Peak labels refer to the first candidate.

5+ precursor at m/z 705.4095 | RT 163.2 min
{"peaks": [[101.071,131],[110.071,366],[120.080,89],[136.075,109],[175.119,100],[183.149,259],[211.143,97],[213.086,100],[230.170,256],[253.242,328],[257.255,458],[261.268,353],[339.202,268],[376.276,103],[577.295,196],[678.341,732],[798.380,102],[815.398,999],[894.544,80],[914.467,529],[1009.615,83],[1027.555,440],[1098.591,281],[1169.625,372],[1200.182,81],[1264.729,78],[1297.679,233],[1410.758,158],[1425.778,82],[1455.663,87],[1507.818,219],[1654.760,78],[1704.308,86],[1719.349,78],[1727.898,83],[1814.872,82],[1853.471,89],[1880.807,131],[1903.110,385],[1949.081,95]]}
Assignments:
175.119  y1 +R
577.295  y5
678.341  y6 +T
815.398  y7 +H
914.467  y8 +V
1027.555  y9 +L
1098.591  y10 +A
1169.625  y11 +A
1297.679  y12 +Q
1410.758  y13 +L
1507.818  y14 +P
894.544  b9++
1903.110  b10 +D
798.380  y7-NH3
183.149  int(IP-CO)
211.143  int(IP)
213.086  int(DP)
339.202  int(PLQ)
101.071  immonium Q
110.071  immonium H
120.080  immonium F
230.170  cleaved tag
Matches: {"[TMT6plex]-K[TMT6plex]IEK[TMT6plex]FELDPDIPLQAALVHTAETTR": "secure"}
Modifications: a TMT 6/10/11-plex tag on the N-terminus, a TMT 6/10/11-plex tag on K1 and a TMT 6/10/11-plex tag on K4 | Formula: C151[13C]12H267N36[15N]3O46 | Calculated mass: 3522.0066 Da | Precursor mass error: +1.3 ppm | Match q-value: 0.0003 | Organism: Mytilus galloprovincialis | Neutral mass: 3522.011 Da | Residues the ladder does not order: K1-P9, A21-T24

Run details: The sample comes from Mytilus galloprovincialis. Conditions of this sample: run type: fraction series; material: gills; mixed conditions: control, solvent control (acetone) and TDCPP 10 µg/L at 7 and 28 days; extract: high pH reversed-phase peptide fraction; fraction: fraction 6. Digested with trypsin. Spectra from LTQ Orbitrap Elite.